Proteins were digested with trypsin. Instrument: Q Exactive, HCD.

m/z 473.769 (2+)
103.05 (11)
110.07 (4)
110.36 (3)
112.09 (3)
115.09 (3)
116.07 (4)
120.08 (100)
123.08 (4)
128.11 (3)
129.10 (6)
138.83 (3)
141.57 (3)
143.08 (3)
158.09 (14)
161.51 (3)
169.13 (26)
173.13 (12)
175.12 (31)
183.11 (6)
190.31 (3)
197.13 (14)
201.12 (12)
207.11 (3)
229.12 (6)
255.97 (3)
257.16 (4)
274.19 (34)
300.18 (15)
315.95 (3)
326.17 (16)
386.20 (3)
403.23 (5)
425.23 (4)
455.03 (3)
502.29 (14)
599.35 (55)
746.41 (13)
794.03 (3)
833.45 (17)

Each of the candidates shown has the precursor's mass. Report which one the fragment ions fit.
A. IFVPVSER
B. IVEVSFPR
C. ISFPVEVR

Best fit: C
The b and y ions that match come to 2 for A, 2 for B and 9 for C.

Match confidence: very high
Assignments: 120.08 (imm(F)); 599.35 (y5); 274.19 (y2); 175.12 (y1); 169.13 (int(PV-CO)); 833.45 (y7); 326.17 (int(PVE)); 300.18 (y5(2+)); 158.09 (y1-NH3); 197.13 (int(PV)); 502.29 (y4); 746.41 (y6); 201.12 (b2); 173.13 (a2); 183.11 (b2-H2O); 229.12 (int(VE)); 403.23 (y3); 257.16 (y2-NH3); 425.23 (int(PVEV)); 386.20 (y3-NH3); 112.09 (imm(R-NH3))